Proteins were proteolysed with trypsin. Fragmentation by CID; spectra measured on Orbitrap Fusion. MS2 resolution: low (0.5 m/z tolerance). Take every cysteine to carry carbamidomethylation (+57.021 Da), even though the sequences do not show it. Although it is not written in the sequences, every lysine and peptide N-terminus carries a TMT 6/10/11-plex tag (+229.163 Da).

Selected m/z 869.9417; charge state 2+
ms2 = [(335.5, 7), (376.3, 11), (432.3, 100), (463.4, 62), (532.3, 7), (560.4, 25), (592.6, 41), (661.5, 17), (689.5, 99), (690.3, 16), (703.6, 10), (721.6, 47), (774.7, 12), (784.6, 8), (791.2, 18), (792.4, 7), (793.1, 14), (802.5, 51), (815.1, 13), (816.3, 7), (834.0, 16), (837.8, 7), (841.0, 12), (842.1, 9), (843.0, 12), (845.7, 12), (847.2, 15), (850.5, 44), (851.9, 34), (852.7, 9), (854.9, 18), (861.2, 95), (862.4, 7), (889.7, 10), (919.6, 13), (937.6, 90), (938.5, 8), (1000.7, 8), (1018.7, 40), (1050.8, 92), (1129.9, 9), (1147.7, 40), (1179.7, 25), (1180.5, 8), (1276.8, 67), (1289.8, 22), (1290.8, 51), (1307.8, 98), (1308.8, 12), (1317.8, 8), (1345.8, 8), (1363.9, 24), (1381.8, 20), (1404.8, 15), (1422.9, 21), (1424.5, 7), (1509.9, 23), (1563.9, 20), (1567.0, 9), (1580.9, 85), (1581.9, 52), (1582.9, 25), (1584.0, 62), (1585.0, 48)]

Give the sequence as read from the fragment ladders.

The precursor at m/z 869.9417, charge 2+, has a neutral mass of 1737.869 Da.

The y-ion series, read from the C-terminus, with a start of 19.018 (water plus a proton):
y1 376.3: +357.3 = K(+229.16)
y2 463.4: +87.1 = S
y3 592.6: +129.2 = E
y4 721.6: +129.0 = E
y5 850.5: +128.9 = E
y6 937.6: +87.1 = S
y7 1050.8: +113.2 = L/I
y8 1179.7: +128.9 = E
y9 1307.8: +128.1 = Q
y10 1422.9: +115.1 = D
Last y ion to MH+: 316.0 = S with the terminal +229.16

b series | from N-terminus | start H+ (1.007):
b2 432.3: +431.3 = tentatively A + M, or D + S, or T + T, after taking off the terminal +229.16, order unknown
b3 560.4: +128.1 = Q
b4 689.5: +129.1 = E
b5 802.5: +113.0 = L/I
b6 889.7: +87.2 = S
b7 1018.7: +129.0 = E
b8 1147.7: +129.0 = E
b9 1276.8: +129.1 = E
b10 1363.9: +87.1 = S
Mass difference, last b ion to MH+ minus H2O: 357.0 = K(+229.16)

This spectrum was matched to SDQELSEEESK, which has a computed mass of 1737.867 Da. Telling L from I takes more than these masses.

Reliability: firm, 99%
Marked peaks: y1 +K = 376.3, y2 +S = 463.4, y3 +E = 592.6, y4 +E = 721.6, y5 +E = 850.5, y6 +S = 937.6, y7 +L = 1050.8, y8 +E = 1179.7, y9 +Q = 1307.8, y10 +D = 1422.9, b2 +SD = 432.3, b3 +Q = 560.4, b4 +E = 689.5, b5 +L = 802.5, b6 +S = 889.7, b7 +E = 1018.7, b8 +E = 1147.7, b9 +E = 1276.8, b10 +S = 1363.9, y4-H2O = 703.6, y6-H2O = 919.6, y9-H2O = 1289.8, y10-H2O = 1404.8, b5-H2O = 784.6, b7-H2O = 1000.7, b10-H2O = 1345.8, a3 = 532.3, a4 = 661.5, precursor-H2O++ = 861.2, b4 isotope = 690.3, y6 isotope = 938.5, y9 isotope = 1308.8